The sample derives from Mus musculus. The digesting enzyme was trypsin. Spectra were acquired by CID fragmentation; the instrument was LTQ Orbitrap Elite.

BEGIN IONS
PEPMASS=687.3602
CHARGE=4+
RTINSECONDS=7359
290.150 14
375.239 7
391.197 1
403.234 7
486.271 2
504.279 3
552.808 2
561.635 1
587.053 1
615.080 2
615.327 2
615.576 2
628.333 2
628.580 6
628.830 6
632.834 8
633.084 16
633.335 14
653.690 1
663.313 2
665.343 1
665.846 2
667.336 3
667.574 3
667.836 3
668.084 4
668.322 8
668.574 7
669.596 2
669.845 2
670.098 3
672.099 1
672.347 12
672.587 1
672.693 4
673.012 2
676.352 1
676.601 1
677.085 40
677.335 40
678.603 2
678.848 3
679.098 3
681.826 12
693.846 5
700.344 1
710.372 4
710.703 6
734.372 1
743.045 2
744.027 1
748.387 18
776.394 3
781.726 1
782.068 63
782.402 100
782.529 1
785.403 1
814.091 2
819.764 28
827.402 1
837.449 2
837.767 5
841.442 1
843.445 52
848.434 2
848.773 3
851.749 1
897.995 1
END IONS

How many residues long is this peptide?
A total of 24 residues.

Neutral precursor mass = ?
2745.412 Da. Working: subtract the proton mass 1.00728 from the m/z, then multiply by 4.

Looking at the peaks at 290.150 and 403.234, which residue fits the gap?
Observed difference: 113.084. Matching residue: leucine or isoleucine (L/I). Residue mass: 113.084.

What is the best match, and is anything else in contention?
{"AFAITNNGYILTHPELRPLYEEGK": 0.99}

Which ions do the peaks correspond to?
552.808  y9²⁺
665.846  y11²⁺
734.372  y12²⁺
841.442  y14²⁺
897.995  y15²⁺
672.347  y17³⁺
710.372  y18³⁺
748.387  y19³⁺
782.068  y20³⁺
819.764  y21³⁺
843.445  y22³⁺
632.834  y22⁴⁺
669.596  y23⁴⁺
290.150  b3
403.234  b4
504.279  b5
848.434  b22³⁺
776.394  y13-NH3²⁺
486.271  b5-H2O
700.344  b13-NH3²⁺
375.239  a4
633.084  y22⁴⁺ M+1
633.335  y22⁴⁺ M+2
669.845  y23⁴⁺ M+1
670.098  y23⁴⁺ M+2
710.703  y18³⁺ M+1
782.402  y20³⁺ M+1
848.773  b22³⁺ M+1